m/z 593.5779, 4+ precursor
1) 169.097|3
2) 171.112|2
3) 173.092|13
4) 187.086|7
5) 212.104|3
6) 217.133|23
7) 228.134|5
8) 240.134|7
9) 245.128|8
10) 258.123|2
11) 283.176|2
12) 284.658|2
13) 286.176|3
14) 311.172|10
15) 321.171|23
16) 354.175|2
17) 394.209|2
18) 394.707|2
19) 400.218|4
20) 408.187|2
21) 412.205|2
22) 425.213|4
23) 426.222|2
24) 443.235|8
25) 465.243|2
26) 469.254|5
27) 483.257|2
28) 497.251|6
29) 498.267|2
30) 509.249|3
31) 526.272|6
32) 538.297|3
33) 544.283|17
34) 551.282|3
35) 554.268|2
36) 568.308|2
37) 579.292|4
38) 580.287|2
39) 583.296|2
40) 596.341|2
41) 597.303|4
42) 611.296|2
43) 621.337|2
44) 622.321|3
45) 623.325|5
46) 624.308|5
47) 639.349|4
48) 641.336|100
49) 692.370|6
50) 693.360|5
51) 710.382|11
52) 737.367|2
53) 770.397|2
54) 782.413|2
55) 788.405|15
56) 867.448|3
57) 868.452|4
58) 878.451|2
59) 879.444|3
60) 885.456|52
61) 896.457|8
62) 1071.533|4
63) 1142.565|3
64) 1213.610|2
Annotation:
469.254	b4+
583.296	b5+
737.367	b7+
Assignment: IFHANPGVIDLGVNIDHVATLR
Estimated probability: 60%
Further peaks fit a co-eluting peptide: TALNPAAAWPFPTGNRP (3+), giving b2+ 173.092, b3+ 286.176, b4+ 400.218, y4+ 443.235, y5+ 544.283, b6+ 568.308, b7+ 639.349, y6+ 641.336, b8+ 710.382, y7+ 788.405, y8+ 885.456, b9+ 896.457, y9+ 1071.533, y11+ 1213.610

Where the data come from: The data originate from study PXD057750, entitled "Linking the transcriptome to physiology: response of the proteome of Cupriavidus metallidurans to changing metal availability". Taxonomy: Cupriavidus metallidurans CH34. Recorded for this sample: medium: Tris-buffered mineral salt medium with sodium gluconate. Proteolysis: trypsin. Instrument: Orbitrap Exploris 480; fragmentation: HCD.